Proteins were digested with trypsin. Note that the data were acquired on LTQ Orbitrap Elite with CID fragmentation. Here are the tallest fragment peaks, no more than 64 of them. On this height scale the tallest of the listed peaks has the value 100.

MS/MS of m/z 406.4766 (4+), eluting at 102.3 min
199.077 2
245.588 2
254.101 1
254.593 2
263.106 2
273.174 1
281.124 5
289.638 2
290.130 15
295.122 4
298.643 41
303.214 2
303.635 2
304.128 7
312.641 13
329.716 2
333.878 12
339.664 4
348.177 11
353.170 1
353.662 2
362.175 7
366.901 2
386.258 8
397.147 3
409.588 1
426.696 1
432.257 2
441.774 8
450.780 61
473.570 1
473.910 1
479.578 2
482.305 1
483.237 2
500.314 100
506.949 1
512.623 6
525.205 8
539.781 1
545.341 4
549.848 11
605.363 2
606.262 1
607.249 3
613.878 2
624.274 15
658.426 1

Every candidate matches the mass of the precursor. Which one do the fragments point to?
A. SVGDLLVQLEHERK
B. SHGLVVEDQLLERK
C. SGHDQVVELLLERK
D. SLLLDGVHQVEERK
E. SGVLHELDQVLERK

C, i.e. SGHDQVVELLLERK.

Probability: 0.99
Peak assignments:
500.314,y8^2
450.780,y7^2
624.274,b6
312.641,b6^2
333.878,y8^3
549.848,y9^2
441.774,y7-H2O^2
525.205,b5
386.258,y6^2
362.175,b7^2
304.128,b6-NH3^2
512.623,y13^3
545.341,y4
607.249,b6-NH3
397.147,b4
353.662,b7-NH3^2
303.635,b6-H2O^2
432.257,y3
263.106,b5^2
366.901,y9^3
483.237,b9^2
254.593,b5-NH3^2
303.214,y2
605.363,y10-NH3^2
613.878,y10^2
199.077,b4^2
329.716,y5^2
273.174,y4^2
426.696,b8^2
606.262,b6-H2O
539.781,b10^2
254.101,b5-H2O^2
658.426,y5
409.588,y10^3
353.170,b7-H2O^2